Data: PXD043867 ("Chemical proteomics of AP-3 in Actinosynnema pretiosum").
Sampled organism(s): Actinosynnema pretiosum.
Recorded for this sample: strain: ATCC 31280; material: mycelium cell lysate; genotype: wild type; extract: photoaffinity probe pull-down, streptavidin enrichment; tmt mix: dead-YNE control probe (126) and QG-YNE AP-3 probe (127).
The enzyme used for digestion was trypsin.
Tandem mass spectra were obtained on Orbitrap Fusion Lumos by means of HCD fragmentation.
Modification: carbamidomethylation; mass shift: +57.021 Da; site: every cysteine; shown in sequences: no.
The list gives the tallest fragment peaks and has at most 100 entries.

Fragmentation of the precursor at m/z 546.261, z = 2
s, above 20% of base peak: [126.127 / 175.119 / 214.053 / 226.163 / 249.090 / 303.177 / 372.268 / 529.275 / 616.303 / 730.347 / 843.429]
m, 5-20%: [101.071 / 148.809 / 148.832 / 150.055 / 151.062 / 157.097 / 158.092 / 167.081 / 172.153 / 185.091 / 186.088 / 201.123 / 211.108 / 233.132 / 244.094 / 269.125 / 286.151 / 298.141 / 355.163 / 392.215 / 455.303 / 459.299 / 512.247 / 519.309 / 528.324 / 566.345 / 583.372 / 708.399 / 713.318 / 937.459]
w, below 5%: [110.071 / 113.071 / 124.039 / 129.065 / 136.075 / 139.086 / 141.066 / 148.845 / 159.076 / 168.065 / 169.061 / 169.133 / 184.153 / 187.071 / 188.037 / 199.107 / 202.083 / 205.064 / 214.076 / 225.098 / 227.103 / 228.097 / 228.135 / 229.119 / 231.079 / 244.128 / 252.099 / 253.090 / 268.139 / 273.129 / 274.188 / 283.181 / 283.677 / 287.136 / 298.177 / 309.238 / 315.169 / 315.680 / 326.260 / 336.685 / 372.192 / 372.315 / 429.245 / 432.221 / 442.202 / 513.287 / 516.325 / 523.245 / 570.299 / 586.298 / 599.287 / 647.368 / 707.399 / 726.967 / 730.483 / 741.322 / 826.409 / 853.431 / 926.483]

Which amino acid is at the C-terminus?
R = arginine.

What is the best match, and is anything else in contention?
1. TM[+15.9949]INSPEQR (firm)

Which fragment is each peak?
843.429 is y7, 730.347 is y6, 303.177 is y2, 175.119 is y1, 529.275 is y4, 249.090 is b2, 616.303 is y5, 286.151 is y2-NH3, 158.092 is y1-NH3, 512.247 is y4-NH3, 713.318 is y6-NH3, 185.091 is b2-CH4SO, 355.163 is int. PEQ, 101.071 is Imm-Q, 298.177 is b3-CH4SO, 231.079 is b2-H2O, 826.409 is y7-NH3, 432.221 is y3

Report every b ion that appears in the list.
b2.